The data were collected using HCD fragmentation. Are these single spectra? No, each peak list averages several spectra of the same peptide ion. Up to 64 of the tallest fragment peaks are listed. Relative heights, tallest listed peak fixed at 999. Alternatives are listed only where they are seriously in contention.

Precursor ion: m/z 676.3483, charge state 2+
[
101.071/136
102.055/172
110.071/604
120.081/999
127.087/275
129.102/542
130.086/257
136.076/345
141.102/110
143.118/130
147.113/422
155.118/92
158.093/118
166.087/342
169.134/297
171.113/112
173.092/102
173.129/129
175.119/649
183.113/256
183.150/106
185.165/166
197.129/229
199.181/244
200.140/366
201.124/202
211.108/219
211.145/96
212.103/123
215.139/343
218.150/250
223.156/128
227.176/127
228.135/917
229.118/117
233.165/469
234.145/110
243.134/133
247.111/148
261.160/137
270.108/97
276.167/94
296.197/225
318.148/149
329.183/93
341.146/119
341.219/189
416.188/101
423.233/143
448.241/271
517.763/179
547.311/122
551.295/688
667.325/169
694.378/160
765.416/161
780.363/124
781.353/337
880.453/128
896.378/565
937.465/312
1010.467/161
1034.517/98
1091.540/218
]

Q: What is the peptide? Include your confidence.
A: IFGPGN[+0.9840]AFVTEAK [0.99]

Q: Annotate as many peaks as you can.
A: 147.113 = y1, 218.150 = y2, 448.241 = y4, 547.311 = y5, 694.378 = y6, 765.416 = y7, 937.465 = y9, 1034.517 = y10, 517.763 = y10 2+, 1091.540 = y11, 261.160 = b2, 129.102 = y1-H2O, 130.086 = y1-NH3, 200.140 = y2-H2O, 201.124 = y2-NH3, 329.183 = y3-H2O, 233.165 = a2, 212.103 = internal GPG, 270.108 = internal PGN[+0.9840], 341.146 = internal PGN[+0.9840]A, 102.055 = imm E, 120.081 = imm F

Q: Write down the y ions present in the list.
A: y1, y2, y4, y5, y6, y7, y9, y10 and y11.

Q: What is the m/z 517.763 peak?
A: For m/z 517.763, the assignment is y10 2+: the last 10 residues (PGNAFVTEAK), charge 2+.

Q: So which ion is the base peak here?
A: Identity of m/z 120.081: imm F - the immonium ion of phenylalanine.

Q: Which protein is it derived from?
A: Histidinol dehydrogenase (hisD, P06988), residues 206 to 218.